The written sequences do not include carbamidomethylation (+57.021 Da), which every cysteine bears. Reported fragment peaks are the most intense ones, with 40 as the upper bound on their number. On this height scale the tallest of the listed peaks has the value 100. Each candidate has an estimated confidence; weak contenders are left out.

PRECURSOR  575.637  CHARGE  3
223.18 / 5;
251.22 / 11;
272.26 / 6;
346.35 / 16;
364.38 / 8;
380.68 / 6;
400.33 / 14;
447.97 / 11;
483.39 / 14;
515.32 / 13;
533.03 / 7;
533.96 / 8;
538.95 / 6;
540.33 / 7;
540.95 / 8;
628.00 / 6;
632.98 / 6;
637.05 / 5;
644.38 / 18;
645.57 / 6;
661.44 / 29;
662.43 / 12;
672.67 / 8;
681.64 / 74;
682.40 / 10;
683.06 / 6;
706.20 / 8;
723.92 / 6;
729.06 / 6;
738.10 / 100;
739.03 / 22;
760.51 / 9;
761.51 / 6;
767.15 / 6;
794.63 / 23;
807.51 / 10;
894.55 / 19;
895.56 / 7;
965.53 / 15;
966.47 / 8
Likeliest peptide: HLIPEAVASYEDKPR
Assignment confidence: very strong, 99%
Formula: C77H121N21O24
Theoretical neutral mass: 1723.8893 Da
Intensity explained: 79%
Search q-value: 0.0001
Ions assigned:
223.18 → a2
251.22 → b2
272.26 → y2
346.35 → b3-H2O
364.38 → b3
400.33 → y3
447.97 → y7²⁺
483.39 → y8²⁺
515.32 → y4
632.98 → y11²⁺
644.38 → y5
645.57 → y5 M+1
661.44 → b6
662.43 → b6 M+1
681.64 → y12²⁺
729.06 → y13-H2O²⁺
738.10 → y13²⁺
760.51 → b7
767.15 → b14-H2O²⁺
794.63 → y14²⁺
807.51 → y6
894.55 → y7
895.56 → y7 M+1
965.53 → y8
966.47 → y8 M+1

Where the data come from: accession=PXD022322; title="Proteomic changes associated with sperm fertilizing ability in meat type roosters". The origin of the sample is Gallus gallus. Proteins were cut into peptides with trypsin. Measurements were performed with LTQ Orbitrap Velos as the instrument. Fragment masses are of low resolution, good to about 0.5 m/z.